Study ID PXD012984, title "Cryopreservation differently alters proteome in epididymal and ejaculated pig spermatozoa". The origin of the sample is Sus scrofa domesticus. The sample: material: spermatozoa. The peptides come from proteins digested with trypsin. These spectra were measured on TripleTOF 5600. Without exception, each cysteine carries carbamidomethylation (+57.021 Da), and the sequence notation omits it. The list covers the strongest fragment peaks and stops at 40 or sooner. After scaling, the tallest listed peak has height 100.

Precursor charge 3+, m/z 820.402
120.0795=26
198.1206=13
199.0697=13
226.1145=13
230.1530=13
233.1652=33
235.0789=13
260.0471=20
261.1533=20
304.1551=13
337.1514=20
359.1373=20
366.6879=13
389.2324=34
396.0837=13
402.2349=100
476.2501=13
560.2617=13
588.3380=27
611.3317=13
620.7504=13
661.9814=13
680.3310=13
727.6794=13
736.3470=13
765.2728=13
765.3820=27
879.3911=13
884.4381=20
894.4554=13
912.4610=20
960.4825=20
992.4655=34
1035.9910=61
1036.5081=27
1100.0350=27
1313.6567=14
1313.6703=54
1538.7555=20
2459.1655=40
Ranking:
#1 FLQSPNM(+15.99)SPQPQGAEKDSVPGTK | good, 90%
PTMs: oxidation on M7 | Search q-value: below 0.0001 | Precursor neutral mass: 2458.184 Da
Fragment ions: 402.2349 = y4 | 588.3380 = y6 | 960.4825 = y9 | 1313.6703 = y13 | 1538.7555 = y15 | 992.4655 = y19²⁺ | 1035.9910 = y20²⁺ | 1100.0350 = y21²⁺ | 476.2501 = b4 | 230.1530 = y2-H2O | 233.1652 = a2 | 359.1373 = PNM(+15.99) internal | 120.0795 = immonium F